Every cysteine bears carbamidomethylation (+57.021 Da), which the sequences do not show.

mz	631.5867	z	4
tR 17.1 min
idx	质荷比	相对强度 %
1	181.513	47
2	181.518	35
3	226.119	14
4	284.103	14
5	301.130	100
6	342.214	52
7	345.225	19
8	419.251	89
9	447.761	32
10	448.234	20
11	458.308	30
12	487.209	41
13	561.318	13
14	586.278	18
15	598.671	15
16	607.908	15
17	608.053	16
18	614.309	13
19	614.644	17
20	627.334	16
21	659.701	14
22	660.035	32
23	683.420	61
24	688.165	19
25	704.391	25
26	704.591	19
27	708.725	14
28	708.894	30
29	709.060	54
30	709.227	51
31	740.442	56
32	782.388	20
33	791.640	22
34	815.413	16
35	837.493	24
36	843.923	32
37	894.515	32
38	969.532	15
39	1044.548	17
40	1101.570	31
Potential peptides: {"YHWVPPHLKQEDVGPGPQLAVR": "90%"}
Theoretical neutral mass: 2522.3183 Da
Precursor error: -0.2 ppm
Intensity explained: 56%
Backbone bonds with an ion: 9 of 21
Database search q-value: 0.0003
Organism: Chlamydomonas reinhardtii
Neutral mass: 2522.318 Da
Residues whose order the peaks leave open: Y1-H2, P5-V13, P17-Q18, A20-R22
Labelled peaks: 226.119 (int(PQ)) | 301.130 (b2) | 342.214 (y6(2+)) | 345.225 (y3) | 419.251 (y8(2+)) | 447.761 (y9(2+)) | 458.308 (y4) | 487.209 (b3) | 586.278 (b4) | 614.309 (b16(3+)) | 614.644 (b16(3+)+i) | 627.334 (p-NH3(4+)) | 683.420 (y6) | 740.442 (y7) | 815.413 (b13(2+)) | 837.493 (y8) | 843.923 (b14(2+)) | 894.515 (y9) | 969.532 (y18(2+))

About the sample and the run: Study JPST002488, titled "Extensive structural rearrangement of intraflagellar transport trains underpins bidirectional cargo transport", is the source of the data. Organism: Chlamydomonas reinhardtii. The digesting enzyme was trypsin. Instrument: Orbitrap Eclipse.